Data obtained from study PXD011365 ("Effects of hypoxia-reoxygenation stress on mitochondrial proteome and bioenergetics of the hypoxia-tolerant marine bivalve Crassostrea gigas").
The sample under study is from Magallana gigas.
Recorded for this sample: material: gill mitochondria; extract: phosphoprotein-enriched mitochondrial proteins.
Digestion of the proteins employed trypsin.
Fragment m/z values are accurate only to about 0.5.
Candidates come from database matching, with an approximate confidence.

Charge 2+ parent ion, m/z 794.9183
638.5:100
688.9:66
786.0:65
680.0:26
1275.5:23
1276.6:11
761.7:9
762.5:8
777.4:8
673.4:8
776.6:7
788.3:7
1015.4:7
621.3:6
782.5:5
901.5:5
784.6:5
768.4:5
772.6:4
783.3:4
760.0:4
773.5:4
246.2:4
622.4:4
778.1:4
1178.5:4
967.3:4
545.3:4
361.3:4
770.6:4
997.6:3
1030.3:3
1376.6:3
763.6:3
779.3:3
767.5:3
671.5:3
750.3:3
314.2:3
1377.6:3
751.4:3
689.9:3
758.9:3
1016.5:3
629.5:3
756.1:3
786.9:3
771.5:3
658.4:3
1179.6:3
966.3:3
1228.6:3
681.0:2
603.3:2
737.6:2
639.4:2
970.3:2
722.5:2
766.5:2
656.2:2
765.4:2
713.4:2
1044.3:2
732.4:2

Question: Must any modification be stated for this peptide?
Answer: No modifications to list.

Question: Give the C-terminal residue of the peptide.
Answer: R (arginine).

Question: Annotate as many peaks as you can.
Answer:
- 638.5: y11^2+
- 688.9: y12^2+
- 786.0: prec-18^2+
- 680.0: y12-18^2+
- 1275.5: y11
- 1276.6: y11 isotope
- 673.4: y6
- 788.3: y7
- 1015.4: y9
- 901.5: y8
- 246.2: y2
- 1178.5: y10
- 545.3: y5
- 361.3: y3
- 997.6: y9-18
- 1376.6: y12
- 671.5: b6-17
- 314.2: b3
- 1377.6: y12 isotope
- 1179.6: y10 isotope
- 1228.6: b11

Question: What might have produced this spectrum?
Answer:
#1 VLTPYNIDQALDAR (0.99)